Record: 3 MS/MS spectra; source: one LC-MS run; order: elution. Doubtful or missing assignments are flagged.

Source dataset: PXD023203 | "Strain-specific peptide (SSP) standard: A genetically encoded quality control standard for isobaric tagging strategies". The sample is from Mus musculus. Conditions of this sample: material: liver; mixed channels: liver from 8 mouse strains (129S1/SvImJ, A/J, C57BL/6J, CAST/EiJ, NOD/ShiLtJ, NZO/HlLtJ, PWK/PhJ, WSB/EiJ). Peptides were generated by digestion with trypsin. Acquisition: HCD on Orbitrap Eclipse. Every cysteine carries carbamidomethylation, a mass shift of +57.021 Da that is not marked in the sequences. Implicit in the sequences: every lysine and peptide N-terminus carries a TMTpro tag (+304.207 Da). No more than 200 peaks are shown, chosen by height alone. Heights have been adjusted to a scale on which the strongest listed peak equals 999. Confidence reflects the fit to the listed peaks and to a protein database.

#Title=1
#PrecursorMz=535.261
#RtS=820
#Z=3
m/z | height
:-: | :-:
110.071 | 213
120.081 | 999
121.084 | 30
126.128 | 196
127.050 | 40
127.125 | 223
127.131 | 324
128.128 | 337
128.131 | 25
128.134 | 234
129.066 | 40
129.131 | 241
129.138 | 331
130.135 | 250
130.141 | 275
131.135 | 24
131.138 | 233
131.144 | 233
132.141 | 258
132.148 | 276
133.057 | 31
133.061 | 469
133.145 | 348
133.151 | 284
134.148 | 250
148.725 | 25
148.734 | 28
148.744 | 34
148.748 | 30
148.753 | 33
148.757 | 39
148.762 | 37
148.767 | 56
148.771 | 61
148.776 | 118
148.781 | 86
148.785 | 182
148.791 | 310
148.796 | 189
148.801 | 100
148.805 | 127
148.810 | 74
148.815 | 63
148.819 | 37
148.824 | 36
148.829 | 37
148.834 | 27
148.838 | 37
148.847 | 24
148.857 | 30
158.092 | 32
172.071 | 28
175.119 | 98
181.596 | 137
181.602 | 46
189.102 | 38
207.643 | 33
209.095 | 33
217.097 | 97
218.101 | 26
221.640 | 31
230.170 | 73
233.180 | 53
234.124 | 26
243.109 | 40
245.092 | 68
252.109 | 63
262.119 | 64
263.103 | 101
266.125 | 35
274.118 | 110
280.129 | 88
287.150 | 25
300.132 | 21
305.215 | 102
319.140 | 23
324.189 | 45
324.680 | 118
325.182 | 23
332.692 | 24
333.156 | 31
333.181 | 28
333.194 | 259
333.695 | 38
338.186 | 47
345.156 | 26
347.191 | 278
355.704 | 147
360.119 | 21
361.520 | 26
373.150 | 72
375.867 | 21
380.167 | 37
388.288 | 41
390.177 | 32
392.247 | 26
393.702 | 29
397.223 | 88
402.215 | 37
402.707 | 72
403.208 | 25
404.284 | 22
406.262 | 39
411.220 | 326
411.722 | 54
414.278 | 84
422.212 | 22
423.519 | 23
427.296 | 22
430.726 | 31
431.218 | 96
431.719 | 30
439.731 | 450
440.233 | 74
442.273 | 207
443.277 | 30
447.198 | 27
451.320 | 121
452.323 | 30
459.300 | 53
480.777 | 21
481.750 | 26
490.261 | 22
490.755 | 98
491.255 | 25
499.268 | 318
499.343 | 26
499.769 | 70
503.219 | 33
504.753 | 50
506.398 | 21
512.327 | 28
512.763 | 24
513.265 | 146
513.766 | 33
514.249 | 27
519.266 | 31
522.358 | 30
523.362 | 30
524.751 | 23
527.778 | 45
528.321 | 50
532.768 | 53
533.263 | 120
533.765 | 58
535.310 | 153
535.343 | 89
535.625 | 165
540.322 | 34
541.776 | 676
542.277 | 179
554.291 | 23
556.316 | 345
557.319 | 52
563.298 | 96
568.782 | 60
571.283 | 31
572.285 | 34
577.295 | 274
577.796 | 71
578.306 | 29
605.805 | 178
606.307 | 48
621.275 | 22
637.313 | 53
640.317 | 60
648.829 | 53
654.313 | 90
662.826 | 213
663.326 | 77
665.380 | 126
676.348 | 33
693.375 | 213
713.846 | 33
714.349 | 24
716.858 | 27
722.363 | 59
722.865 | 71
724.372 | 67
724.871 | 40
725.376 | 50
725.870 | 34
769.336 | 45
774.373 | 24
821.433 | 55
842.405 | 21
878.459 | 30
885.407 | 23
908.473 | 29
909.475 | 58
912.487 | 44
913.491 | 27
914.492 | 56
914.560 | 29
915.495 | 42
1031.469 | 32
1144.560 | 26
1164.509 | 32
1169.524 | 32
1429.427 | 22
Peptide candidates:
1) HNHQGFGAGNFN [0.99]
Assignments: 110.071 immonium H | 120.081 immonium F | 121.084 immonium F 13C | 126.128 tag reporter | 127.125 tag reporter | 127.131 tag reporter | 128.128 tag reporter | 128.131 tag reporter | 128.134 tag reporter | 129.066 int. GA | 129.131 tag reporter | 129.138 tag reporter | 130.135 tag reporter | 130.141 tag reporter | 131.135 tag reporter | 131.138 tag reporter | 131.144 tag reporter | 132.141 tag reporter | 132.148 tag reporter | 133.145 tag reporter | 133.151 tag reporter | 134.148 tag reporter | 172.071 int. GN | 221.640 b_1^2+ | 243.109 int. AGN | 252.109 int. NH | 262.119 y_2-H2O | 263.103 y_2-NH3 | 266.125 int. HQ | 280.129 y_2 | 300.132 int. GAGN | 305.215 intact tag | 319.140 int. GNF | 333.156 int. QGF | 338.186 b_3-H2O^2+ | 347.191 b_3^2+ | 380.167 int. NHQ | 390.177 int. QGFG | 402.215 b_4-H2O^2+ | 402.707 b_4-NH3^2+ | 403.208 b_4-NH3^2+ 13C | 411.220 b_4^2+ | 411.722 b_4^2+ 13C | 414.278 a_1 | 430.726 b_5-H2O^2+ | 431.218 b_5-NH3^2+ | 431.719 b_5-NH3^2+ 13C | 439.731 b_5^2+ | 440.233 b_5^2+ 13C | 442.273 b_1 | 443.277 b_1 13C | 504.753 b_6-NH3^2+ | 513.265 b_6^2+ | 513.766 b_6^2+ 13C | 528.321 a_2 | 532.768 b_7-H2O^2+ | 533.263 b_7-NH3^2+ | 533.765 b_7-NH3^2+ 13C | 541.776 b_7^2+ | 542.277 b_7^2+ 13C | 556.316 b_2 | 557.319 b_2 13C | 568.782 b_8-NH3^2+ | 577.295 b_8^2+ | 577.796 b_8^2+ 13C | 578.306 b_8^2+ 13C2 | 605.805 b_9^2+ | 606.307 b_9^2+ 13C | 654.313 b_10-NH3^2+ | 662.826 b_10^2+ | 663.326 b_10^2+ 13C | 665.380 a_3 | 676.348 b_3-NH3 | 693.375 b_3 | 821.433 b_4 | 878.459 b_5

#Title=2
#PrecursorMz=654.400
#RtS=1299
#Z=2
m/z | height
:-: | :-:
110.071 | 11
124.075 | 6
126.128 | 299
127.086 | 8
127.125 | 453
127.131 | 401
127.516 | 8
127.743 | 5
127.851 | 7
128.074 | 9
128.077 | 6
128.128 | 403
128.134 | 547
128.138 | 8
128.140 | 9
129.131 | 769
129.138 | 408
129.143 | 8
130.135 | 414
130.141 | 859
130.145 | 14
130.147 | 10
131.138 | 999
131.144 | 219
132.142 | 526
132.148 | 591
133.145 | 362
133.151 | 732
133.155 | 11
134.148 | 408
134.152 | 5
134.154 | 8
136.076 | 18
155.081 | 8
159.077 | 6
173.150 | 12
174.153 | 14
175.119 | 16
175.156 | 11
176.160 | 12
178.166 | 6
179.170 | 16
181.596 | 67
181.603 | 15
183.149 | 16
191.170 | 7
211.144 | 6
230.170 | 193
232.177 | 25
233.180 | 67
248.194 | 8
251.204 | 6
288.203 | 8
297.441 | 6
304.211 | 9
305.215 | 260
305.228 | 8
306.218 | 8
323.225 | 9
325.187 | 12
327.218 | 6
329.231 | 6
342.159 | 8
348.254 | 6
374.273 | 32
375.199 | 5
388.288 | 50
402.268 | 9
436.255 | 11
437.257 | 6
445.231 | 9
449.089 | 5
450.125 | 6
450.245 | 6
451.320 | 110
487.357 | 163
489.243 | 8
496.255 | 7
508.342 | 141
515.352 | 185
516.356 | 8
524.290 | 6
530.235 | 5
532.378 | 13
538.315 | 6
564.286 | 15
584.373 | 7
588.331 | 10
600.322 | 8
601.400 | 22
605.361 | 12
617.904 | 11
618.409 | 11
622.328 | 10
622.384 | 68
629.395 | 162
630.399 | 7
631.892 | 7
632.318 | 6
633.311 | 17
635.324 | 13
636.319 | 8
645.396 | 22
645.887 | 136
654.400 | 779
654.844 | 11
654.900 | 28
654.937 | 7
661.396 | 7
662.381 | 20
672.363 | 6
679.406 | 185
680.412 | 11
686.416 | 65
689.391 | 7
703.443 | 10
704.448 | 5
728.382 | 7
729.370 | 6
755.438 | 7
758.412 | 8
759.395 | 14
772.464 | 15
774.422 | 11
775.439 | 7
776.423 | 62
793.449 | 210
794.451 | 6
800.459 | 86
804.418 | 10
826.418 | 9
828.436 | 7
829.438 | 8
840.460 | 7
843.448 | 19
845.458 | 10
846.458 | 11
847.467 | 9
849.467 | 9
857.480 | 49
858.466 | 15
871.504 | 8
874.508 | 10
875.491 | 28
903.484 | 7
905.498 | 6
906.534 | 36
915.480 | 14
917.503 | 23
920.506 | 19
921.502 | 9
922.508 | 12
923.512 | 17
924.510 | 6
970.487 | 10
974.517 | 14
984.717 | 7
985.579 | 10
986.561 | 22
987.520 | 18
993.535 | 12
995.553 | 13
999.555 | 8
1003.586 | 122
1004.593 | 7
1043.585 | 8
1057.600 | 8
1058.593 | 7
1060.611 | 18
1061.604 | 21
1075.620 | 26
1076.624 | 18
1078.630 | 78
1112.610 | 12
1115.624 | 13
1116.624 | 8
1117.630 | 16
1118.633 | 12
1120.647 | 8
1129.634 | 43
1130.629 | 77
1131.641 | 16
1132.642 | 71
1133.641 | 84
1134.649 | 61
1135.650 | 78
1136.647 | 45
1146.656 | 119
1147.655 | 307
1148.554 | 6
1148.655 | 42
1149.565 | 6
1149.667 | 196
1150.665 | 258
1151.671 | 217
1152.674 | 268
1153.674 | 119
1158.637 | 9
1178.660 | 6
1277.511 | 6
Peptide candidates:
1) PINGNGK [0.99]
Assignments: 126.128 tag reporter | 127.125 tag reporter | 127.131 tag reporter | 128.128 tag reporter | 128.134 tag reporter | 128.138 tag reporter | 128.140 tag reporter | 129.131 tag reporter | 129.138 tag reporter | 129.143 tag reporter | 130.135 tag reporter | 130.141 tag reporter | 130.145 tag reporter | 130.147 tag reporter | 131.138 tag reporter | 131.144 tag reporter | 132.142 tag reporter | 132.148 tag reporter | 133.145 tag reporter | 133.151 tag reporter | 133.155 tag reporter | 134.148 tag reporter | 134.152 tag reporter | 134.154 tag reporter | 305.215 intact tag | 306.218 intact tag 13C | 374.273 a_1 | 402.268 b_1 | 451.320 y_1 | 487.357 a_2 | 508.342 y_2 | 515.352 b_2 | 516.356 b_2 13C | 601.400 a_3 | 605.361 y_3-NH3 | 622.384 y_3 | 629.395 b_3 | 630.399 b_3 13C | 645.396 prec-H2O^2+ | 645.887 prec-NH3^2+ | 654.400 prec^2+ | 654.900 prec^2+ 13C | 661.396 y_4-H2O | 662.381 y_4-NH3 | 679.406 y_4 | 680.412 y_4 13C | 686.416 b_4 | 772.464 a_5 | 776.423 y_5-NH3 | 793.449 y_5 | 794.451 y_5 13C | 800.459 b_5 | 840.460 b_6-NH3 | 857.480 b_6 | 906.534 y_6

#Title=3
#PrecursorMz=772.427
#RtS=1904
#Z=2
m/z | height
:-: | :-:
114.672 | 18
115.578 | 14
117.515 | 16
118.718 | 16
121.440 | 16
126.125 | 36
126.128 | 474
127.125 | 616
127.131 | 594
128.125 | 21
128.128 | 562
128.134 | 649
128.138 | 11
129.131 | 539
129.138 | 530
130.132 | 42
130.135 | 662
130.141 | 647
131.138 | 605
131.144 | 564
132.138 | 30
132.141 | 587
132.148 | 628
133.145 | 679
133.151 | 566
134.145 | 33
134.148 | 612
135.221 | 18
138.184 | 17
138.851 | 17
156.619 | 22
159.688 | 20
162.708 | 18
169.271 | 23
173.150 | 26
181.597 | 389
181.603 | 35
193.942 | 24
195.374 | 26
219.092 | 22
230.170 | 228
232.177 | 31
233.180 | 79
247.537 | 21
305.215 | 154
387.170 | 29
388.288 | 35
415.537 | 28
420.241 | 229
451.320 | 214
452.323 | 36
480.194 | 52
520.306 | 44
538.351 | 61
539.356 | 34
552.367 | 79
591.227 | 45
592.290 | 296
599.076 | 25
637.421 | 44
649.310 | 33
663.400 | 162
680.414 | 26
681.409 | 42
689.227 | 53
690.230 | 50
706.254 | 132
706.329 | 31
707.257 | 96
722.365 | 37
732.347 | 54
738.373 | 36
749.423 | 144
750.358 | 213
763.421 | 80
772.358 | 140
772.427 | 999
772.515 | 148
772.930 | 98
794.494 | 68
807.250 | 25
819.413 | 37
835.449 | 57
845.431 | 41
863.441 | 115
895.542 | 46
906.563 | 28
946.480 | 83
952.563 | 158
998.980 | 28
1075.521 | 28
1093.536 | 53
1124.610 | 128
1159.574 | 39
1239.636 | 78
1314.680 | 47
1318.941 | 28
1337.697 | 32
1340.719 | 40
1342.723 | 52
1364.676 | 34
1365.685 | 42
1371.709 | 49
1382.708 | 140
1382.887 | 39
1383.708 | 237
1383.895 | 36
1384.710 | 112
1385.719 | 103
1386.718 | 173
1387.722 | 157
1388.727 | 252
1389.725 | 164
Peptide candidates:
1) DGDGTIT[Formyl]TK [0.80]
2) DGDGTITT[Formyl]K [0.10]
Assignments, taking the likeliest candidate: 126.125 tag reporter | 126.128 tag reporter | 127.125 tag reporter | 127.131 tag reporter | 128.125 tag reporter | 128.128 tag reporter | 128.134 tag reporter | 128.138 tag reporter | 129.131 tag reporter | 129.138 tag reporter | 130.132 tag reporter | 130.135 tag reporter | 130.141 tag reporter | 131.138 tag reporter | 131.144 tag reporter | 132.138 tag reporter | 132.141 tag reporter | 132.148 tag reporter | 133.145 tag reporter | 133.151 tag reporter | 134.145 tag reporter | 134.148 tag reporter | 305.215 intact tag | 420.241 b_1 | 451.320 y_1 | 452.323 y_1 13C | 552.367 y_2 | 592.290 b_3 | 649.310 b_4 | 663.400 y_3-H2O | 681.409 y_3 | 722.365 a_5 | 732.347 b_5-H2O | 750.358 b_5 | 763.421 prec-H2O^2+ | 772.427 prec^2+ | 772.930 prec^2+ 13C | 794.494 y_4 | 835.449 a_6 | 845.431 b_6-H2O | 863.441 b_6 | 895.542 y_5 | 952.563 y_6 | 1075.521 b_8-H2O | 1093.536 b_8 | 1124.610 y_8